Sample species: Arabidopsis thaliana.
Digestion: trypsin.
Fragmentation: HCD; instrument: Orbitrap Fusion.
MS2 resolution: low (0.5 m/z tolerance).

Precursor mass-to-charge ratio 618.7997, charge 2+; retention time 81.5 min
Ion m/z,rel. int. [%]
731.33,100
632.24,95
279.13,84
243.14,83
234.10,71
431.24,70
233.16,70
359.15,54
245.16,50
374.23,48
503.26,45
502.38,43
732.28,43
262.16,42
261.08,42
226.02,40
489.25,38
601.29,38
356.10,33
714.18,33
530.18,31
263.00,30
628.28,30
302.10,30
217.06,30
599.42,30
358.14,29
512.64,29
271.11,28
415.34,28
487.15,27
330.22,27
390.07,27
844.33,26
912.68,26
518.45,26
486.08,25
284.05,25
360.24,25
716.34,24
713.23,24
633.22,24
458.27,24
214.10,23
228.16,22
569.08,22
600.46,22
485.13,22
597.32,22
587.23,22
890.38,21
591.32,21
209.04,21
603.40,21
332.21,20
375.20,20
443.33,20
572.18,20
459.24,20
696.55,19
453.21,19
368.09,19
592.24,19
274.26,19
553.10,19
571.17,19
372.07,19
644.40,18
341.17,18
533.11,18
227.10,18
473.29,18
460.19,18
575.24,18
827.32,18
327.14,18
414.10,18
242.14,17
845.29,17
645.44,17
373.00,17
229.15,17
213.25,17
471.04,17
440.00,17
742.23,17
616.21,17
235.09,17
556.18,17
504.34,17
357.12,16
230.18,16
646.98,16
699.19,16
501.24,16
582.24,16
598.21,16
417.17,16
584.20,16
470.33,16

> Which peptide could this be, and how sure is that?
NQMEEVINFL (confident)

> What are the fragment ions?
b2 = 243.14, y2-H2O = 261.08, y2 = 279.13, b3-H2O = 356.10, b3 = 374.23, b4-H2O = 485.13, b4 = 503.26, b4 M+1 = 504.34, b5 = 632.24, b5 M+1 = 633.22, b6 = 731.33, b6 M+1 = 732.28, b7 = 844.33, b7 M+1 = 845.29

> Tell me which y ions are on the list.
y2.

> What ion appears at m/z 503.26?
You are looking at b4 at m/z 503.26, which corresponds to the first 4 residues (NQME), charge 1+.